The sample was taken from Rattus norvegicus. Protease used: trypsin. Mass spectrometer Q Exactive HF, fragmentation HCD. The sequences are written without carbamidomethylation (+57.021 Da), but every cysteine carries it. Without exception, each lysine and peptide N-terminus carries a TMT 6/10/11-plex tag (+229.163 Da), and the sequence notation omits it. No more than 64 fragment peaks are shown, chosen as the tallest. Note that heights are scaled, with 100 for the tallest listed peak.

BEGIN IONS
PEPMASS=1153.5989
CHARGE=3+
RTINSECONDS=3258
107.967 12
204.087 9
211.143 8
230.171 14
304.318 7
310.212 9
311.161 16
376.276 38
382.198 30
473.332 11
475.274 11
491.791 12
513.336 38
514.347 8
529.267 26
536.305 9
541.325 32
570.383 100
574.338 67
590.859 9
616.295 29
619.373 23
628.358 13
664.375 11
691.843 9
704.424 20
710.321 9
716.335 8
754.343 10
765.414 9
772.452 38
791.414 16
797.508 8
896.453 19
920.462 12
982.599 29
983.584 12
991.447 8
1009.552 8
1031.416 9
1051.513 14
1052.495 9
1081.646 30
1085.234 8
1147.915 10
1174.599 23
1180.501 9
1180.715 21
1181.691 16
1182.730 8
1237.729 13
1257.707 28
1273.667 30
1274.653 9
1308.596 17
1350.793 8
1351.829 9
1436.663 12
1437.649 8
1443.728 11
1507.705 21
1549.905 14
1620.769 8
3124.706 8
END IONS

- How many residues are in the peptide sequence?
  28 residues in total.

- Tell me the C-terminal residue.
  Lysine, K.

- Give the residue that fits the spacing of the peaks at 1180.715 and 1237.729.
  The difference is 57.014, which corresponds to glycine (G), residue mass 57.021.

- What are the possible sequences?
  #1 SGTVPTPLVVGLGAACELAQQEMEYDHK: almost certain, 99%

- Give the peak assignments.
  {"cleaved tag": 230.17, "internal PLV": 310.21, "y1": 376.28, "b3": 475.27, "y2": 513.34, "b4": 574.34, "y3": 628.36, "y9-NH3++": 710.32, "y10++": 754.34, "b6": 772.45, "y4": 791.41, "y5": 920.46, "y6": 1051.51, "b9": 1081.65, "parent-NH3+++": 1147.92, "b10": 1180.72, "b11": 1237.73, "y8": 1308.60, "b12": 1350.79, "y9": 1436.66, "y10": 1507.71, "b15": 1549.91, "y11": 1620.77}

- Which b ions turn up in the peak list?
  b3, b4, b6, b9, b10, b11, b12 and b15.